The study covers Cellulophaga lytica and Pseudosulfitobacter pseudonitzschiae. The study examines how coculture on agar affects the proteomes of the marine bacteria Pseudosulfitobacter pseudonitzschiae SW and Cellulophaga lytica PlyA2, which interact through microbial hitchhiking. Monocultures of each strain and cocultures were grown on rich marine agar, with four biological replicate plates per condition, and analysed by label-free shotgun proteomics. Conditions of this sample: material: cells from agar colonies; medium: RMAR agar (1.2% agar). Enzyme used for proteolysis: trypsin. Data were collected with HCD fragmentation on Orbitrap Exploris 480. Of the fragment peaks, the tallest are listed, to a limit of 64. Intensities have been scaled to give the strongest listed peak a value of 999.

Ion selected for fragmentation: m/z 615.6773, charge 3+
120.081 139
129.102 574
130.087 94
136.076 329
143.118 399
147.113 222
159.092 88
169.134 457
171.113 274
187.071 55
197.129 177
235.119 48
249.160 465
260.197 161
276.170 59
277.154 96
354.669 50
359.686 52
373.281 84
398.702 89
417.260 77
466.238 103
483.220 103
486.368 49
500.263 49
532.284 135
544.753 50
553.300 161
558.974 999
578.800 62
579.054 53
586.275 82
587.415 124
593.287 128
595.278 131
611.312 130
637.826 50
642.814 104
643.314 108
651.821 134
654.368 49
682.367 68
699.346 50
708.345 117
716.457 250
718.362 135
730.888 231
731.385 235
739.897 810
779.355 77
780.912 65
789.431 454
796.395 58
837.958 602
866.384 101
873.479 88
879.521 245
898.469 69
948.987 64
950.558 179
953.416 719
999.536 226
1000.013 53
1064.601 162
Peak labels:
558.974	y15+++
739.897	y13++
837.958	y15++
129.102	y1-H2O
169.134	PV-CO internal
789.431	y14++
143.118	a2
136.076	Imm-Y
171.113	b2
716.457	y6
879.521	y7
731.385	y13-NH3++
730.888	y13-H2O++
147.113	y1
950.558	y8
197.129	PV internal
1064.601	y9
260.197	y2
611.312	PVGNDK internal
587.415	y5
483.220	PVGND internal
130.087	y1-NH3
873.479	y16++
373.281	y3
780.912	y14-NH3++
654.368	y11++
486.368	y4
Proposed sequence: VAPVGNDKNAYETLLIK
Match confidence: 99%
Next best: n/a
Modifications: none | Chemical formula: C83H137N21O26 | Bonds covered: 14 of 16 | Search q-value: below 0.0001 | From protein: Uncharacterized protein (Celly_2764, F0RB04) | Neutral mass: 1844.010 Da | Stretches of unproven order: G5-N6, D7-K8
Likely also present: FKGETTTSFPHNLPALWDKNR (4+), giving b2 276.170, y3 417.260, y4 532.284, y5 718.362, y8 999.536